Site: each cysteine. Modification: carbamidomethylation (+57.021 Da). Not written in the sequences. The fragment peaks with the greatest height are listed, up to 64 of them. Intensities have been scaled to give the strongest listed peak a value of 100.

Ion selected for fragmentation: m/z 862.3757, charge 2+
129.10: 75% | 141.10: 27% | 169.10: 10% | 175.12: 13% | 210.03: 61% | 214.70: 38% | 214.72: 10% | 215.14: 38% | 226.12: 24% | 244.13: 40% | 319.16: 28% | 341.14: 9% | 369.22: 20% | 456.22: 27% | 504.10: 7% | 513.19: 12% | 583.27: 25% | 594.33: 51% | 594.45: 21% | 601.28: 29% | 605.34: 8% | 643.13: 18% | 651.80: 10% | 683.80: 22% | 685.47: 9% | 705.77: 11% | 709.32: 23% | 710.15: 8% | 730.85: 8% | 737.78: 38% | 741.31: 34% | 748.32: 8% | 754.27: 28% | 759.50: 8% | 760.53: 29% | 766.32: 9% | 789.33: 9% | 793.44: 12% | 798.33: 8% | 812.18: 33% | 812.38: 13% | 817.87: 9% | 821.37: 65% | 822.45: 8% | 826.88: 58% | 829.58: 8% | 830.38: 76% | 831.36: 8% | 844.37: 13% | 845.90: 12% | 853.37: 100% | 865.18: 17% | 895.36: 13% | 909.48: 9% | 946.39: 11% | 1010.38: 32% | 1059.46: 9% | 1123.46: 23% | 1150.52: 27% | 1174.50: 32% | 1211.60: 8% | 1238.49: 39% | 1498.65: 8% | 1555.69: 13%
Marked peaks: 319.16 is y3; 456.22 is y4; 766.32 is y6; 895.36 is y7; 1010.38 is y8; 1123.46 is y9; 1238.49 is y10; 683.80 is y11^2; 741.31 is y12^2; 601.28 is b5; 789.33 is b13^2; 129.10 is y1-18; 244.13 is y2-18; 831.36 is y7-64; 946.39 is y8-64; 1174.50 is y10-64; 651.80 is y11-64^2; 709.32 is y12-64^2; 583.27 is b5-18; 215.14 is a2; 830.38 is p-64^2; 853.37 is p-18^2
Call: ELDKDLDEYM[+15.9949]HGDK - 99%
PTMs: oxidation on M10
Elemental formula: C72H110N18O29S
Precursor mass error: -2.2 ppm
Explained intensity: 47%
Cleavages seen: 10 of 13
Neutral mass: 1722.737 Da
Stretches of unproven order: E1-L2, Y9-M10, G12-D13

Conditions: The sample derives from Mus musculus. The sample: strain: mHippoE-2; material: hippocampal cell line lysate; extract: RNA pulldown, streptavidin-agarose, biotin elution. Peptides were generated by digestion with trypsin. Measured on Q Exactive HF.